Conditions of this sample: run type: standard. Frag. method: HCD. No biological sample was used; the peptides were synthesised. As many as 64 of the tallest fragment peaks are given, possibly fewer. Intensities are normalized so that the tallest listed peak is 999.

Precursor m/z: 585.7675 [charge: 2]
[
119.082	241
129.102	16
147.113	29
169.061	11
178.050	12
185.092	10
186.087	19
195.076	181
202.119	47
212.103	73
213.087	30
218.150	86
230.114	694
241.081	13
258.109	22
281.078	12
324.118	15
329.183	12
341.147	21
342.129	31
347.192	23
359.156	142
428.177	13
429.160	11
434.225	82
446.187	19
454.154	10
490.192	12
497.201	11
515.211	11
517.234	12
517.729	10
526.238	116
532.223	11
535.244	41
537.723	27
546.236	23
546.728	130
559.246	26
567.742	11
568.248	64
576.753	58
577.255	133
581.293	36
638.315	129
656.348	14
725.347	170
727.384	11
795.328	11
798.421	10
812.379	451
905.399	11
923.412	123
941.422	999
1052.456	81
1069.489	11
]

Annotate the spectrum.
y9 at 941.422 | b2 at 230.114 | y8 at 812.379 | y7 at 725.347 | b3 at 359.156 | parent-NH3++ at 577.255 | y6 at 638.315 | y9-H2O at 923.412 | y10-H2O++ at 526.238 | y2 at 218.150 | y4 at 434.225 | y10-NH3 at 1052.456 | b2-H2O at 212.103 | a2 at 202.119 | y10++ at 535.244 | y5 at 581.293 | b3-NH3 at 342.129 | b2-NH3 at 213.087 | y1 at 147.113 | y3 at 347.192 | int QE at 258.109 | b3-H2O at 341.147 | b4 at 446.187 | y1-H2O at 129.102 | b4-H2O at 428.177 | y3-H2O at 329.183 | b5-H2O at 515.211 | y10 at 1069.489 | b4-NH3 at 429.160

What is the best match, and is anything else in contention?
TQESSGFSEAK, confident, 99%